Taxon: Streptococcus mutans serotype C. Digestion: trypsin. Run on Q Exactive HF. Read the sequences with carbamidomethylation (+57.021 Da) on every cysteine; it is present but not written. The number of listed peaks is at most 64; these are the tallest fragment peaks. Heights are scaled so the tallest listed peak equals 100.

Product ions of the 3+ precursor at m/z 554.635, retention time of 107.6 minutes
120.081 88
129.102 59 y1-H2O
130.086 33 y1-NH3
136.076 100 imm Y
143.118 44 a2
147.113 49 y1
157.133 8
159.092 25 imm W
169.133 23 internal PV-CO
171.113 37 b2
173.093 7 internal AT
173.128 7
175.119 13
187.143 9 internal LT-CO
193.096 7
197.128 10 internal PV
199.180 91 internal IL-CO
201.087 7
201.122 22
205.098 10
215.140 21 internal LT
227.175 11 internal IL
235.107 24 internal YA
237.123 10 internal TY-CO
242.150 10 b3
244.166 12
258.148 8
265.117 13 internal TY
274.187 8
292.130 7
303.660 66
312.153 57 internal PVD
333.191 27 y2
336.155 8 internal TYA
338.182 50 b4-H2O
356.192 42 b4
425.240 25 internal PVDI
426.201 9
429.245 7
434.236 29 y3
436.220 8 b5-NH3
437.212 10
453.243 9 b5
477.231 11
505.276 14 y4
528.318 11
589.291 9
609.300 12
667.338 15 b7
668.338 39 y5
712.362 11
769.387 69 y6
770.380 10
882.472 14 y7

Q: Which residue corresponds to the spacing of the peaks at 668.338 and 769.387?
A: It works out to 101.049, which fits threonine (T) (residue mass 101.048).

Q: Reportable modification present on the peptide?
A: No.

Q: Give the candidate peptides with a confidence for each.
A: VAANPVDILTYATWK (99%)

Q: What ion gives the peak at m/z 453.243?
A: For m/z 453.243, the assignment is b5: the first 5 residues (VAANP), charge 1+.

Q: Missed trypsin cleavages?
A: No site was missed.